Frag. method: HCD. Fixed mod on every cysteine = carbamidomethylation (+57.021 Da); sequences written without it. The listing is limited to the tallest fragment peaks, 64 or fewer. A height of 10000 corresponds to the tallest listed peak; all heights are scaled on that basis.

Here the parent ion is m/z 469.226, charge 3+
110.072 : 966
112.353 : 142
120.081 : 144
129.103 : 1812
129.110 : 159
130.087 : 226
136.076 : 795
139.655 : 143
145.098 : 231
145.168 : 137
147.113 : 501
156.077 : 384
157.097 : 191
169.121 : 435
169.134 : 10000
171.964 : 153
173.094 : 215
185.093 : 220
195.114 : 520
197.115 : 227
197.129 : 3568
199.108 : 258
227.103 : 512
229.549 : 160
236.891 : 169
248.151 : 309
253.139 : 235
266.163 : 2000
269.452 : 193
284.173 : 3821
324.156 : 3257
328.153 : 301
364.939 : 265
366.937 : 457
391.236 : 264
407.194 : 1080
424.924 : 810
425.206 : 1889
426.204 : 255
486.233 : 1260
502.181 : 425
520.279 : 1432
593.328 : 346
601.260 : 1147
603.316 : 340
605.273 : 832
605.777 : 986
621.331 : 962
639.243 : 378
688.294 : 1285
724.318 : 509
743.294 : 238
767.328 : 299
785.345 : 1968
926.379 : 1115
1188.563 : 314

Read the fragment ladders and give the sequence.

Precursor m/z 469.226 at 3+ works out to 1404.656 Da neutral mass.

y series, C-terminal residue first, counted from water plus a proton (19.018):
y1 147.113: +128.095 = K
y2 284.173: +137.060 = H
y4 486.233: +202.060 = a gap that fits A + M, or D + S (order open)
y5 601.260: +115.027 = D
y6 688.294: +87.034 = S
y7 785.345: +97.051 = P
Spacing between the final y ion and MH+: 620.32 = a gap (residues unknown)

Start at 1.007 (a proton) and follow the b series from the N-terminus:
b2 197.129: +196.122 = a gap that fits P + V (order open)
b4 391.236: +194.107 = maybe P + P
b5 520.279: +129.043 = E
b6 621.331: +101.052 = T

Reading, N- to C-terminus: [196.122 Da][194.107 Da]ETPSD[202.060 Da]HK (unresolved stretches are given as masses).

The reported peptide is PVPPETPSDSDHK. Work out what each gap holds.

The gap of 196.122 is PV, calculated 196.121.
The gap of 194.107 is PP, calculated 194.106.
The gap of 202.060 is SD, calculated 202.059.
Peptide mass: 1404.652 Da (calculated).

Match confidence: very strong, 99%
Annotation: Imm-H = 110.072; y1-H2O = 129.103; y1-NH3 = 130.087; y1 = 147.113; int PS-CO = 157.097; a2 = 169.134; int PS = 185.093; int PP = 195.114; b2 = 197.129; int TP = 199.108; int PE = 227.103; y2-H2O = 266.163; y2 = 284.173; int PPE = 324.156; int PET = 328.153; b4 = 391.236; int PPET = 425.206; y4 = 486.233; int PSDSD = 502.181; b5 = 520.279; a6 = 593.328; y5 = 601.260; b6-H2O = 603.316; y11^2+ = 605.273; y11^2+ isotope = 605.777; b6 = 621.331; int PSDSDH = 639.243; y6 = 688.294; y7-H2O = 767.328; y7 = 785.345